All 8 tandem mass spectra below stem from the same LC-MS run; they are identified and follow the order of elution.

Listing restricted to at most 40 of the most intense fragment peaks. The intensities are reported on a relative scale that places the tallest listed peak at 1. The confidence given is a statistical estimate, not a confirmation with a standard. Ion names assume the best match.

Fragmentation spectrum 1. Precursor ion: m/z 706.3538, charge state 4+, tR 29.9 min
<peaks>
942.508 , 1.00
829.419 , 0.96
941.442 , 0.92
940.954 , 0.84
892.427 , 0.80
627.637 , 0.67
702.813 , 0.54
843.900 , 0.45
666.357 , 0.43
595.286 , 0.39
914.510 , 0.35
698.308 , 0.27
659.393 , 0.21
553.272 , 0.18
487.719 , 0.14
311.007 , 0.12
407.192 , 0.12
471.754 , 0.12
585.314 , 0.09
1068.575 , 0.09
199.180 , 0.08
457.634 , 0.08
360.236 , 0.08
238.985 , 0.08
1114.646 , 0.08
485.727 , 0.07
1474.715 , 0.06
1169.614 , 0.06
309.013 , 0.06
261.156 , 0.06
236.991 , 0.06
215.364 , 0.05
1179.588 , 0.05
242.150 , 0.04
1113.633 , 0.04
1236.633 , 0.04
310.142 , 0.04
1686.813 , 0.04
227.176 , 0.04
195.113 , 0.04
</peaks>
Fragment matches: 261.156 -> y3, 1179.588 -> y12, 1474.715 -> y15, 843.900 -> y17 2+, 892.427 -> y18 2+, 595.286 -> y18 3+, 940.954 -> y19 2+, 627.637 -> y19 3+, 553.272 -> b5, 666.357 -> b6, 829.419 -> b7, 942.508 -> b8, 471.754 -> b8 2+, 914.510 -> a8, 195.113 -> int. PP, 310.142 -> int. PPD, 407.192 -> int. PPPD
Possible identities: {"RPPSDLYLPPPDHGTPARGSPHSEGGK": 0.90}
Mods: none
Explained intensity: 67%
Protein match: Nuclear receptor corepressor 2 (Ncor2, Q9WU42)

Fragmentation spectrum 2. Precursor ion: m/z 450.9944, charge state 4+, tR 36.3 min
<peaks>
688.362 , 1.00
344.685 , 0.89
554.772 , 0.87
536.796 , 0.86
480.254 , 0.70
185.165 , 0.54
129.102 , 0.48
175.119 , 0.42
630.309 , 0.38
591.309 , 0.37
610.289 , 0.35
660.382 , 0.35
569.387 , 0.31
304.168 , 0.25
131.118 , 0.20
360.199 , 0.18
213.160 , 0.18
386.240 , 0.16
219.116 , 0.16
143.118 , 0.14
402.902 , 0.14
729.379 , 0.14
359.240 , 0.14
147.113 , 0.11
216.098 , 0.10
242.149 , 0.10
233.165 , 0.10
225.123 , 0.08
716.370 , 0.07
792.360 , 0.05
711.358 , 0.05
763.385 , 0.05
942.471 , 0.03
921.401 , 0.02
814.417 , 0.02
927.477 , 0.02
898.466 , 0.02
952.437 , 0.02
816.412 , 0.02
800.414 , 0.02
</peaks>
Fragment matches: 175.119 -> y1, 360.199 -> y3, 716.370 -> y6, 480.254 -> y8 2+, 536.796 -> y9 2+, 386.240 -> b4, 630.309 -> b6, 729.379 -> b7, 942.471 -> y8-NH3
Possible identities: {"KGTVEDVISRNEIQGR": 0.90}
Mods: none
Explained intensity: 29%
Protein match: NF-kappa-B-repressing factor (Nkrf, Q8BY02)

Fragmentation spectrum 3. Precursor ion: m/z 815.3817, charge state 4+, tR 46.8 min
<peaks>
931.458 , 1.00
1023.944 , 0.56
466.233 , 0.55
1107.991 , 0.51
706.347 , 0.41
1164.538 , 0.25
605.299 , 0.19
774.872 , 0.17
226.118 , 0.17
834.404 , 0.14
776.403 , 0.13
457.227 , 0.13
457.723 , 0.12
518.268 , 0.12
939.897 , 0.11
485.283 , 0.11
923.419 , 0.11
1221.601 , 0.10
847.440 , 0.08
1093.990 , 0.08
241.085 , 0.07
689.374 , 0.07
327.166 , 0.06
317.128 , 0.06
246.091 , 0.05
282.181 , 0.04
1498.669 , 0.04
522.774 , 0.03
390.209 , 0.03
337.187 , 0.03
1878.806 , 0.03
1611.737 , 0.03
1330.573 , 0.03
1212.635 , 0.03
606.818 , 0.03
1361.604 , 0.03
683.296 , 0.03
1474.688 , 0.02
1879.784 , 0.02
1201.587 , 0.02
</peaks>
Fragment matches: 390.209 -> y3, 518.268 -> y5, 605.299 -> y6, 706.347 -> y7, 834.404 -> y8, 931.458 -> y9, 466.233 -> y9 2+, 522.774 -> y10 2+, 1212.635 -> y12, 606.818 -> y12 2+, 246.091 -> b2, 317.128 -> b3, 1878.806 -> b17, 939.897 -> b17 2+, 1023.944 -> b19 2+, 1107.991 -> b21 2+, 1164.538 -> b22 2+, 457.227 -> y9-H2O 2+, 457.723 -> y9-NH3 2+, 226.118 -> int. PQ, 282.181 -> int. PAL, 327.166 -> int. PQT, 337.187 -> int. PAPA
Possible identities: {"MNAVDSVHSADSRYEESPAPALPQTSGASQR": 0.90}
Mods: none
Explained intensity: 80%
Protein match: Protein Shroom3 (Shroom3, Q9QXN0)

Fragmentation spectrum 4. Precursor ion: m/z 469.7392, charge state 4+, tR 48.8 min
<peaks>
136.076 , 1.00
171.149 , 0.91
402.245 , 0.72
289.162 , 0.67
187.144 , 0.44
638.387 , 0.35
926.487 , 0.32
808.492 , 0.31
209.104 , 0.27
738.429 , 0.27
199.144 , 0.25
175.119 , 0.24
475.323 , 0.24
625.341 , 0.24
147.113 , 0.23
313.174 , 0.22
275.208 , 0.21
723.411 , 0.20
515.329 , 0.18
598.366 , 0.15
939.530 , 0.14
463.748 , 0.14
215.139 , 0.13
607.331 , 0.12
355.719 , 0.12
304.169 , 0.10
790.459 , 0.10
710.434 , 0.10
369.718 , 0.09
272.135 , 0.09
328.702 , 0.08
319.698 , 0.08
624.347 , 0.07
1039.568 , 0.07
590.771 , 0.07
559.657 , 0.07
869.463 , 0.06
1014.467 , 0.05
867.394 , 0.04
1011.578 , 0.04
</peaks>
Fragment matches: 175.119 -> y1, 289.162 -> y3, 402.245 -> y4, 515.329 -> y5, 209.104 -> b2, 867.394 -> b8, 1014.467 -> b9, 272.135 -> y3-NH3, 590.771 -> b11-H2O 2+, 136.076 -> immonium Y
Possible identities: {"AHTDNKAEFPSYLLGGR": 0.90}
Mods: none
Explained intensity: 36%
Protein match: Nipped-B-like protein (Nipbl, Q6KCD5)
Likely co-fragmented peptide: VVPGNRVTIMGIYSIKK [z=4] - 147.113 -> y1, 199.144 -> b2, 275.208 -> y2, 475.323 -> y4, 638.387 -> y5, 808.492 -> y7, 939.530 -> y8

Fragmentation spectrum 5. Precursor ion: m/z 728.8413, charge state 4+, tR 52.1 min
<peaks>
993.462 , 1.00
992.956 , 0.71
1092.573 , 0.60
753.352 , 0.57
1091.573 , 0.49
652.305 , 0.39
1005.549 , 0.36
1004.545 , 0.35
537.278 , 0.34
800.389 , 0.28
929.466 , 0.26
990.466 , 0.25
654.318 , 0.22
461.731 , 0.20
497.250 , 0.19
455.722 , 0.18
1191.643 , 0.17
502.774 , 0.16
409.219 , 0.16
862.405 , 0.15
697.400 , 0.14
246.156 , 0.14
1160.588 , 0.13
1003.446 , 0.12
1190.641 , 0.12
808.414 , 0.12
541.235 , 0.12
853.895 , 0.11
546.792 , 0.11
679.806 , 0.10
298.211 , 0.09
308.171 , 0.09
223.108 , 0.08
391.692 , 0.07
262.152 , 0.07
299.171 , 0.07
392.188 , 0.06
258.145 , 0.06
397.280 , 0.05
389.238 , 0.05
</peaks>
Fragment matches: 262.152 -> y2, 409.219 -> y3, 537.278 -> y4, 652.305 -> y5, 753.352 -> y6, 1003.446 -> y8, 992.956 -> y16 2+, 800.389 -> b7, 862.405 -> b14 2+, 541.235 -> b5-NH3, 654.318 -> b6-NH3, 391.692 -> b7-H2O 2+, 455.722 -> b8-H2O 2+, 853.895 -> b14-NH3 2+, 990.466 -> b17-NH3 2+, 993.462 -> y16 2+ iso1
Possible identities: {"QASRDLEQPSYRYEVSSYTDQFSR": 0.90}
Mods: none
Explained intensity: 53%
Protein match: Tight junction protein 1 (Tjp1, P39447)
Likely co-fragmented peptide: LGHVVMGNNAVSPYQQVIEK [z=3] - 308.171 -> b3, 389.238 -> y3, 808.414 -> b8, 1004.545 -> y8, 1091.573 -> y9, 1190.641 -> y10

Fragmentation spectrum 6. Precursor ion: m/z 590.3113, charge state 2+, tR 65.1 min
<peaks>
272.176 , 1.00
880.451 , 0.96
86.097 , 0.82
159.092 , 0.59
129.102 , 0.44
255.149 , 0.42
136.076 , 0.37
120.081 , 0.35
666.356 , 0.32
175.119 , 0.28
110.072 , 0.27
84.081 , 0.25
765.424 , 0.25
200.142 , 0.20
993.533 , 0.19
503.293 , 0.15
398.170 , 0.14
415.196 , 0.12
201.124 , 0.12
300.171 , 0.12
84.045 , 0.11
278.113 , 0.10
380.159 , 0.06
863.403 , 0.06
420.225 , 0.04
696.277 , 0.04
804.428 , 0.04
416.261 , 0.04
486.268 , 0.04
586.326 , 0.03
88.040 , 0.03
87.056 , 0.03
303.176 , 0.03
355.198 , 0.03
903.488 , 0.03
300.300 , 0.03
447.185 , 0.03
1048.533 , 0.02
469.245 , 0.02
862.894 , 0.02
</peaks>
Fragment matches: 175.119 -> y1, 303.176 -> y2, 416.261 -> y3, 503.293 -> y4, 666.356 -> y5, 765.424 -> y6, 880.451 -> y7, 993.533 -> y8, 300.171 -> b2, 415.196 -> b3, 486.268 -> y4-NH3, 272.176 -> a2, 201.124 -> int. SL, 84.045 -> immonium Q-NH3, 86.097 -> immonium L/I, 88.040 -> immonium D, 136.076 -> immonium Y, 159.092 -> immonium W
Possible identities: {"WIDVYSLQR": 0.99}
Mods: none
Explained intensity: 68%
Protein match: Lysine-specific demethylase 3A (Kdm3a, Q6PCM1)

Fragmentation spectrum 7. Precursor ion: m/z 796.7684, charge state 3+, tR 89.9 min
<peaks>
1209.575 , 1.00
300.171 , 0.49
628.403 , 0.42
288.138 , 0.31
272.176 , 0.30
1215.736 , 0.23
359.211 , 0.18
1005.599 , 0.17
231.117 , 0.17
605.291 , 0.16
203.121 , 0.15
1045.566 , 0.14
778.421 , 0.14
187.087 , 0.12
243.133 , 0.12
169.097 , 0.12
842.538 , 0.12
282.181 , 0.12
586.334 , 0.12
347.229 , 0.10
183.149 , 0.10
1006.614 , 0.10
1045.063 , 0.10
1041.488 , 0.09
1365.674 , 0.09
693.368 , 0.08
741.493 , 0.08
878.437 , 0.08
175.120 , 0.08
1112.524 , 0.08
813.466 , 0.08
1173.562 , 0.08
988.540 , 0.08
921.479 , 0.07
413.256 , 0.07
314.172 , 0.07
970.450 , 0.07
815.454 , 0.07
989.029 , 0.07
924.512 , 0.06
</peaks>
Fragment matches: 347.229 -> y3, 628.403 -> y6, 741.493 -> y7, 842.538 -> y8, 1005.599 -> y9, 1215.736 -> y11, 1045.063 -> y19 2+, 300.171 -> b2, 413.256 -> b3, 1173.562 -> b10, 1365.674 -> b12-H2O, 272.176 -> a2, 282.181 -> int. LPA, 314.172 -> int. LEA, 1045.566 -> y19 2+ iso1
Possible identities: {"LWLEAMDGKEPIYTLPAIISK": 0.90}
Mods: none
Explained intensity: 41%
Protein match: Rho GTPase-activating protein 42 (Arhgap42, B2RQE8)

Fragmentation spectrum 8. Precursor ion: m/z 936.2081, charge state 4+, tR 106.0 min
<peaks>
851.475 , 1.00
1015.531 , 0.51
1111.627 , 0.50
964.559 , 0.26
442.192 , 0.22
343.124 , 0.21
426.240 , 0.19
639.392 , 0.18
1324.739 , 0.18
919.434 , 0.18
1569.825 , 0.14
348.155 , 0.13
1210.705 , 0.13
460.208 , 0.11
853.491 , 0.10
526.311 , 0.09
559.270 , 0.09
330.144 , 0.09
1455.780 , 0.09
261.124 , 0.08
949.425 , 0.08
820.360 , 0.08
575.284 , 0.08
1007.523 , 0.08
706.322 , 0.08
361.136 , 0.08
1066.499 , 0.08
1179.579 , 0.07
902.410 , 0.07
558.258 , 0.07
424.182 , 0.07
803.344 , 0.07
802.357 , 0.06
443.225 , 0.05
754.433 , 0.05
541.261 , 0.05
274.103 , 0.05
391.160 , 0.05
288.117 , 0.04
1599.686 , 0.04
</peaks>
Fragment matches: 526.311 -> y4, 639.392 -> y5, 851.475 -> y7, 426.240 -> y7 2+, 964.559 -> y8, 1111.627 -> y9, 1210.705 -> y10, 1324.739 -> y11, 1455.780 -> y12, 1569.825 -> y13, 1015.531 -> y17 2+, 274.103 -> b3, 361.136 -> b4, 460.208 -> b5, 559.270 -> b6, 802.357 -> b8, 949.425 -> b9, 1599.686 -> b15, 343.124 -> b4-H2O, 442.192 -> b5-H2O, 541.261 -> b6-H2O, 261.124 -> int. PY, 288.117 -> int. TEG, 330.144 -> int. PYS-H2O, 348.155 -> int. PYS, 391.160 -> int. DQF, 575.284 -> int. PYSIN, 706.322 -> int. PYSINM
Possible identities: {"DSASVVDQFFTDTEGIPYSINMNVFLPDITHLR": 0.99}
Mods: none
Explained intensity: 83%
Protein match: Krueppel-like factor 5 (Klf5, Q9Z0Z7)

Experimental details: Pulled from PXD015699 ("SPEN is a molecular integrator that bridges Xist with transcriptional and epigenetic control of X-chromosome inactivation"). The specimen is from Mus musculus. Experimental condition: material: nuclear extract; extract: GFP-trap immunoprecipitate. Proteins were digested with trypsin. Note that the data were acquired on Q Exactive HF-X with HCD fragmentation.